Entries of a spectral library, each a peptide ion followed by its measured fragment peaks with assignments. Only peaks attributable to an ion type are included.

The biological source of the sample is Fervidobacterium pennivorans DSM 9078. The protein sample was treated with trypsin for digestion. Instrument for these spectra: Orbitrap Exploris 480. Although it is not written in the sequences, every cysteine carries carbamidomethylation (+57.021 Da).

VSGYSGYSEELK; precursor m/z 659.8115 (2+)
129.102:42 "y_1-H2O"
130.086:7 "y_1-NH3"
136.076:10 "immonium Y"
147.113:37 "y_1"
159.113:7 "a_2"
187.108:4 "b_2"
226.118:5 "b_3-H2O"
242.186:15 "y_2-H2O"
260.197:100 "y_2"
605.312:4 "y_5"
825.394:7 "y_7"
912.429:13 "y_8"
1132.506:6 "y_10"
1219.543:8 "y_11"
Confidence: near certain

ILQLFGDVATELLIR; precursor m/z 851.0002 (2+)
120.081:19 "immonium F"
175.119:16 "y_1"
199.180:29 "a_2"
214.155:17 "LQ-CO internal"
227.175:27 "b_2"
242.150:37 "LQ internal"
261.159:6 "LF internal"
288.203:5 "y_2"
320.124:6 "FGD internal"
337.223:35 "b_3-H2O"
355.234:68 "b_3"
389.219:7 "QLF internal"
401.285:5 "y_3"
450.309:11 "b_4-H2O"
468.319:8 "b_4"
502.304:5 "LQLF internal"
514.372:8 "y_4"
728.909:10 "y_13-H2O++"
729.414:10 "y_13-H2O++ isotope"
744.465:13 "y_6"
815.500:33 "y_7"
914.574:31 "y_8"
1029.594:15 "y_9"
1086.614:100 "y_10"
1233.683:98 "y_11"
1346.768:49 "y_12"
1457.810:7 "y_13-NH3"
1474.821:9 "y_13"
Confidence: near certain

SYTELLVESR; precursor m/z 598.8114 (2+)
136.076:39 "immonium Y"
158.093:2 "y_1-NH3"
175.119:8 "y_1"
199.181:3 "LL-CO internal"
203.102:9 "TE-CO internal"
213.086:6 "TE-H2O internal"
223.108:100 "a_2"
227.176:3 "LL internal"
231.097:17 "TE internal"
243.134:3 "EL internal"
245.127:4 "y_2-NH3"
247.106:2 "YT-H2O internal"
251.103:24 "b_2"
262.151:26 "y_2"
265.119:2 "YT internal"
326.171:3 "TEL-H2O internal"
334.143:11 "b_3-H2O"
344.183:9 "TEL internal"
352.150:6 "b_3"
373.185:2 "y_3-H2O"
391.194:16 "y_3"
463.183:10 "b_4-H2O"
481.193:4 "b_4"
490.262:30 "y_4"
546.289:3 "y_9-H2O++"
576.267:5 "b_5-H2O"
603.346:48 "y_5"
716.430:47 "y_6"
827.463:3 "y_7-H2O"
845.471:29 "y_7"
928.507:3 "y_8-H2O"
946.519:65 "y_8"
Confidence: near certain

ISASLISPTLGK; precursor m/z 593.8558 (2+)
129.102:7 "y_1-H2O"
131.081:12 "SA-CO internal"
147.113:6 "y_1"
159.076:17 "SA internal"
173.128:60 "a_2"
183.113:57 "b_2-H2O"
199.180:6 "LI-CO internal"
201.123:59 "b_2"
204.133:21 "y_2"
227.176:7 "LI internal"
228.097:16 "SAS-H2O internal"
246.109:17 "SAS internal"
254.150:45 "b_3-H2O"
286.140:6 "SPT internal"
294.182:7 "PTL-H2O internal"
312.189:5 "PTL internal"
317.217:21 "y_3"
331.198:6 "a_4"
341.181:53 "b_4-H2O"
359.192:28 "b_4"
399.224:9 "ISPT internal"
401.238:5 "y_4-NH3"
418.267:5 "y_4"
444.282:9 "a_5"
454.268:13 "b_5-H2O"
472.278:10 "b_5"
497.307:10 "y_5-H2O"
515.318:85 "y_5"
584.337:7 "y_6-H2O"
602.350:100 "y_6"
715.432:93 "y_7"
828.512:31 "y_8"
915.548:50 "y_9"
986.582:52 "y_10"
1055.610:11 "y_11-H2O"
1073.614:56 "y_11"
Confidence: near certain